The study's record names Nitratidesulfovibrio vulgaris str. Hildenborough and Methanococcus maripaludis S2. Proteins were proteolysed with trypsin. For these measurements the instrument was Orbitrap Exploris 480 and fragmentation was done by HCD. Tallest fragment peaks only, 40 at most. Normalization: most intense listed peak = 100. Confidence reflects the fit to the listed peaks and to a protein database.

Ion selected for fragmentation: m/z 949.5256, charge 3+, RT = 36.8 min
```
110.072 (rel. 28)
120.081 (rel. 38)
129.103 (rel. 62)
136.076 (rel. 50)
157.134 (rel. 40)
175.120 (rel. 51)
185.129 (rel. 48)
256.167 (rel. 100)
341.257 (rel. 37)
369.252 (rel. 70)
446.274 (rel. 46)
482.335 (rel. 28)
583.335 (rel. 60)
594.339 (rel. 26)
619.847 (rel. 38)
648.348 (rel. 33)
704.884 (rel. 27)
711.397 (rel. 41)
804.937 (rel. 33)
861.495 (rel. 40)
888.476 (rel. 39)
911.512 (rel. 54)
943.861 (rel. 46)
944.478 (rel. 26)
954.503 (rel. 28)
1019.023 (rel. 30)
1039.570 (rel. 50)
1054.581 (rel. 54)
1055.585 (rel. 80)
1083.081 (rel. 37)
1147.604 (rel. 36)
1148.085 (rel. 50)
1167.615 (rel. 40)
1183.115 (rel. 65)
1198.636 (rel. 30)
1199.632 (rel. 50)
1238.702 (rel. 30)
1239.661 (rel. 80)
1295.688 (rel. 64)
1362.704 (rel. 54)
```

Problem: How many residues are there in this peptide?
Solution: Residues: 27.

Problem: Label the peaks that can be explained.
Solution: 175.12: y1 | 446.27: y4 | 583.34: y5 | 711.40: y6 | 911.51: y8 | 1039.57: y9 | 1167.62: y10 | 1295.69: y12 | 648.35: y12^2 | 704.88: y13^2 | 954.50: y18^2 | 1019.02: y19^2 | 1083.08: y20^2 | 1147.60: y21^2 | 1183.12: y22^2 | 1239.66: y23^2 | 185.13: b2 | 256.17: b3 | 369.25: b4 | 482.34: b5 | 1238.70: b12 | 157.13: a2 | 341.26: a4 | 110.07: imm H

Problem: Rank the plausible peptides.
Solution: ALAILAEKEALDAELGAQQSLQHGTLR (99%)

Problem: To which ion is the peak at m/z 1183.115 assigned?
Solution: The peak at m/z 1183.115 is the ion y22^2, which here means the last 22 residues (AEKEALDAELGAQQSLQHGTLR), charge 2+.

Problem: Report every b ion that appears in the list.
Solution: b2, b3, b4, b5 and b12.